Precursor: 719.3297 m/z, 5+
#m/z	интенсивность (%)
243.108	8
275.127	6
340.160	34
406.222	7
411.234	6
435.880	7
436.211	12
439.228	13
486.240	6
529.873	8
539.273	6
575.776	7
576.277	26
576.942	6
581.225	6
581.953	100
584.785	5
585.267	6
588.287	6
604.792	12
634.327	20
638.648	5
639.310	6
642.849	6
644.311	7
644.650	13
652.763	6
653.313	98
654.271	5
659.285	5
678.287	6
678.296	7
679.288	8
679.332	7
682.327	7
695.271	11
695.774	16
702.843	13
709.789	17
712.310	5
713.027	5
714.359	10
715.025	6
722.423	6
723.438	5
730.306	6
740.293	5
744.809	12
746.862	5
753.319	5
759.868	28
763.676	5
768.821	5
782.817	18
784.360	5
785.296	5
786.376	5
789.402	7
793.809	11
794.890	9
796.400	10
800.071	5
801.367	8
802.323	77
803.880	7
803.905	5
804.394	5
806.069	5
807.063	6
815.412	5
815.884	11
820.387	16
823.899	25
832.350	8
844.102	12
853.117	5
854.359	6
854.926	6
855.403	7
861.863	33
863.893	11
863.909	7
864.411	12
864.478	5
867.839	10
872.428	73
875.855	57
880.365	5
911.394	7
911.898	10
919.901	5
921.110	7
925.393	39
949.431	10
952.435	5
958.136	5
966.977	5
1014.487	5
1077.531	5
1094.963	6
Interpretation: WPYDYSNPNHDVDFVPQNVPMKEGEEVLHH 98%
Molecular formula: C162H226N42O50S
Theoretical neutral mass: 3591.6154 Da
Precursor error: -0.9 ppm
Share of listed intensity explained: 58%
Protein: Cytochrome c oxidase subunit 1 (coxN, A0A1G5AK85)
Position in protein: 571-600
Stretches of unproven order: W1-D11, G24-E25, E26-V27, L28-H30
Peak labels: 243.108 = int. QN, 340.160 = int. PQN, 406.222 = y(3), 435.880 = y(11)+++, 439.228 = int. VPQN, 539.273 = y(9)++, 581.953 = y(15)+++, 604.792 = y(10)++, 634.327 = y(5), 644.311 = y(11)-H2O++, 653.313 = y(11)++, 695.271 = b(11)++, 695.774 = b(11)++ M+1, 702.843 = y(12)++, 744.809 = b(12)++, 759.868 = y(13)++, 793.809 = b(13)-NH3++, 802.323 = b(13)++, 820.387 = y(7), 823.899 = y(14)++, 863.909 = y(15)-NH3++, 864.411 = y(15)-NH3++ M+1, 872.428 = y(15)++, 875.855 = b(14)++, 925.393 = b(15)++, 949.431 = y(8), 1077.531 = y(9), 1094.963 = b(18)++

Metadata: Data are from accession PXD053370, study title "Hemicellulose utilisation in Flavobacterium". The sample was sourced from Flavobacterium sp. F52. Recorded for this sample: strain: DSM2064 (UW101); material: whole cells; medium: minimal A medium with xyloglucan. The protease used was trypsin. These spectra were measured on Orbitrap Fusion.